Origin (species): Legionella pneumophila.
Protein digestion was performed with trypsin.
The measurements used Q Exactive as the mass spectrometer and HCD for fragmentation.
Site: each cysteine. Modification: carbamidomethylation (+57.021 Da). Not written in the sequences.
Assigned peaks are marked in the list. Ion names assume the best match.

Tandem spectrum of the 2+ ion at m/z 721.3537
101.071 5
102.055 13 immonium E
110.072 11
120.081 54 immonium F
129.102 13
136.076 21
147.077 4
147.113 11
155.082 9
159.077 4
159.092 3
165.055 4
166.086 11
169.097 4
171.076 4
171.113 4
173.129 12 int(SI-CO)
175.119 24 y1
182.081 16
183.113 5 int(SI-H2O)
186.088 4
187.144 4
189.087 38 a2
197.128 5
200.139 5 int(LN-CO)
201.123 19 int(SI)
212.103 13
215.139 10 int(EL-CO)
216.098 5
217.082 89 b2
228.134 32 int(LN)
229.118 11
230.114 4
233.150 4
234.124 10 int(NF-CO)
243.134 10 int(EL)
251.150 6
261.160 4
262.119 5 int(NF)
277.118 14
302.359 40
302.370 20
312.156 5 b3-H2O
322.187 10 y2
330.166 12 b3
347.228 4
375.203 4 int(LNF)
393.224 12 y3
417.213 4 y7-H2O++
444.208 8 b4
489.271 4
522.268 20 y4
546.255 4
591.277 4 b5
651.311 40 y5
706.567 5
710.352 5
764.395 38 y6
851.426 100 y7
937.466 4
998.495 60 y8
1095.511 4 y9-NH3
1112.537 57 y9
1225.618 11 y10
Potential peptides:
#1 SELNFSIEEAFR (confidence 99%)
Chemical formula: C64H96N16O22
Calculated monoisotopic mass: 1440.6885 Da
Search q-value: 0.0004